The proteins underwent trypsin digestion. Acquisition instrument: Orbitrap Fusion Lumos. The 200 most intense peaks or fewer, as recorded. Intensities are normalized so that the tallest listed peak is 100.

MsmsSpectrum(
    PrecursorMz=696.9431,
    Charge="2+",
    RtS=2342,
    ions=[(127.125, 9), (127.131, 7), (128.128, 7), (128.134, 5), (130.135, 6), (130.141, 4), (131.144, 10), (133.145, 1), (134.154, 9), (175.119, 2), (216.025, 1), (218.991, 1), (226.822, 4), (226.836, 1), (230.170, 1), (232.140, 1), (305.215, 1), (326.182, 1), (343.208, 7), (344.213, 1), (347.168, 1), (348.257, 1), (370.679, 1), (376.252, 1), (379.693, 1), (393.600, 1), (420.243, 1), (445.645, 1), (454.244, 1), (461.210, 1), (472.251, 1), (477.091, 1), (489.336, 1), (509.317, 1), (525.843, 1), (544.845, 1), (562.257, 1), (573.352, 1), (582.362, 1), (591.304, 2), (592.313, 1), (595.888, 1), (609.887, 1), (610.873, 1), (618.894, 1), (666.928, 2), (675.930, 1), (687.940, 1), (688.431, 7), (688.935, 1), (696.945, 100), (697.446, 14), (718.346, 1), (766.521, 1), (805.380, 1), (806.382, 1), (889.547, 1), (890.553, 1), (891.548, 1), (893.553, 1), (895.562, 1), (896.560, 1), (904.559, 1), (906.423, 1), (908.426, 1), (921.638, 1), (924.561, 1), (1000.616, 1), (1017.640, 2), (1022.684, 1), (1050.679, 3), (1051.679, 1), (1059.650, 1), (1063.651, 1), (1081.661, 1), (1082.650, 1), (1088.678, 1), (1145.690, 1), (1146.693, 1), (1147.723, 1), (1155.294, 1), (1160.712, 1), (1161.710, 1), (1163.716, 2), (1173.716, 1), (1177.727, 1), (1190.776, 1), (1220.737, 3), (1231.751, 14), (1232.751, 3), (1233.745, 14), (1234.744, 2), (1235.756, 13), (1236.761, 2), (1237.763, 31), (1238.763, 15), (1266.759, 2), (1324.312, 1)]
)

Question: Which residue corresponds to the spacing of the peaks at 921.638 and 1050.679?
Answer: With a residue mass of 129.043, glutamate (E) matches the gap of 129.041.

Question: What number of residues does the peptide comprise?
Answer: It has 7 residues.

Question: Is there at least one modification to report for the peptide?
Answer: Affirmative: a TMTpro tag on the N-terminus and a TMTpro tag on K3.

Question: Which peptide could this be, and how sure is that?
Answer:
  [+304.2071]-ALK[+304.2071]EPAR	0.98

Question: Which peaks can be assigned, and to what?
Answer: 127.125 = tag reporter; 127.131 = tag reporter; 128.128 = tag reporter; 128.134 = tag reporter; 130.135 = tag reporter; 130.141 = tag reporter; 131.144 = tag reporter; 133.145 = tag reporter; 134.154 = tag reporter; 175.119 = y1; 305.215 = tag ion; 326.182 = y3-NH3; 343.208 = y3; 344.213 = y3 isotope; 348.257 = a1; 376.252 = b1; 454.244 = y4-H2O; 472.251 = y4; 489.336 = b2; 525.843 = b4^2+; 609.887 = b6^2+; 687.940 = prec-H2O^2+; 688.431 = prec-NH3^2+; 688.935 = prec-NH3^2+ isotope; 696.945 = prec^2+; 697.446 = prec^2+ isotope; 904.559 = y5; 921.638 = b3; 1000.616 = y6-NH3; 1017.640 = y6; 1022.684 = a4; 1050.679 = b4; 1051.679 = b4 isotope; 1147.723 = b5